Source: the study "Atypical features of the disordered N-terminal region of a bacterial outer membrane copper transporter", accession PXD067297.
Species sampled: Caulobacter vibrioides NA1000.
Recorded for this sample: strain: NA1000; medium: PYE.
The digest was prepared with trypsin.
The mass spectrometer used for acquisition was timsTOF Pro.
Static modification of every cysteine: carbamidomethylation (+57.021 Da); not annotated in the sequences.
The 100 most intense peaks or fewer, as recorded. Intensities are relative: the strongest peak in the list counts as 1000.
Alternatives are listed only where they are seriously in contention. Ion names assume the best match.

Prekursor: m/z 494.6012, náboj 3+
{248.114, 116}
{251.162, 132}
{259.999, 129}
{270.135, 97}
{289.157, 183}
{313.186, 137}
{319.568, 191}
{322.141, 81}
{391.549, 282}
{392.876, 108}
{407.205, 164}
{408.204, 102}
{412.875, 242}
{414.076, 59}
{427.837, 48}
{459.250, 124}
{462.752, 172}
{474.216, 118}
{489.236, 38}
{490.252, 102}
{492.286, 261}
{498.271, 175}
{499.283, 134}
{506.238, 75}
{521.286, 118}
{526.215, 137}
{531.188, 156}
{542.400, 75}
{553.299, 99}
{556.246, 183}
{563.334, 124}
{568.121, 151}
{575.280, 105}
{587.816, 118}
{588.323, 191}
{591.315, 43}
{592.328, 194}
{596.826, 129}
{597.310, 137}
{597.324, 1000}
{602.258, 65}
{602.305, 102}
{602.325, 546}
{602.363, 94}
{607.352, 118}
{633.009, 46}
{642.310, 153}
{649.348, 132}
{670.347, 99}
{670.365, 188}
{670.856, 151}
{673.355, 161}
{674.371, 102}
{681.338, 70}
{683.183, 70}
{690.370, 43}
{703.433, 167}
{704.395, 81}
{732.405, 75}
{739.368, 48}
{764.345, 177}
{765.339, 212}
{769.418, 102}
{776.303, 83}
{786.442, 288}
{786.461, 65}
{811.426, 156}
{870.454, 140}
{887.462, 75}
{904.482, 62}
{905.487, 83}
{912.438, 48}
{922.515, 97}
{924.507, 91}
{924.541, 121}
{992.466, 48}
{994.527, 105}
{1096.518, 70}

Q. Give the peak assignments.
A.
mz,ion
289.157,y2 +NR
489.236,y4 +AE
602.325,y5 +I
673.355,y6 +A
786.442,y7 +L
994.527,y9 +AH
596.826,y11²⁺ +PT
670.365,y12²⁺ +F
597.324,b12²⁺
769.418,y7-NH3
905.487,y8-H2O
587.816,y11-H2O²⁺
588.323,b12-H2O²⁺

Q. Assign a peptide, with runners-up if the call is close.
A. AAFPTAHLAIAENR
Assignment confidence: almost certain, 99%

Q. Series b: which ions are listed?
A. b12.